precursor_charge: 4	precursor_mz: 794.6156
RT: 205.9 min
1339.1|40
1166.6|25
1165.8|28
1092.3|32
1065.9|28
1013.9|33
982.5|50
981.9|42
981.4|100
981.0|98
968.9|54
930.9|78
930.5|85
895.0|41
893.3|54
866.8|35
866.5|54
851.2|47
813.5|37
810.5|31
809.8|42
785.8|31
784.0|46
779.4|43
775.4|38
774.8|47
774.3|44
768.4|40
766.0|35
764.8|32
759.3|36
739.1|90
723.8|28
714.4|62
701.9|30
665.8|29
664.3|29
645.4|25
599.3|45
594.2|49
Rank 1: DSHPMAVM[Oxidation]C[Carbamidomethyl]GITGALAAFYHDSLDVNNPR
Chance of being right: 55%
Could also be: DSHPM[Oxidation]AVMC[Carbamidomethyl]GITGALAAFYHDSLDVNNPR, 45%
The doubt is over which residue is modified.
Source protein: Citrate synthase (gltA, P0ABH7) | Residues: 128-156 | Taxon: Escherichia coli | Measured neutral mass: 3174.433 Da
Labelled peaks, assuming the first:
599.3  y5
714.4  y6
809.8  y14 2+
866.5  y15 2+
930.5  y17 2+
981.4  y18 2+
1065.9  y20 2+
813.5  y22 3+
779.4  b15 2+
784.0  b22 3+
1165.8  b22-H2O 2+

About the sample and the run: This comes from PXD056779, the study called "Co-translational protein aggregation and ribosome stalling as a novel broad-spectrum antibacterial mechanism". Source species: Escherichia coli. The sample: material: cells. The digestion used trypsin. Instrument for these spectra: LTQ Orbitrap Elite. Fragment masses are of low resolution, good to about 0.5 m/z.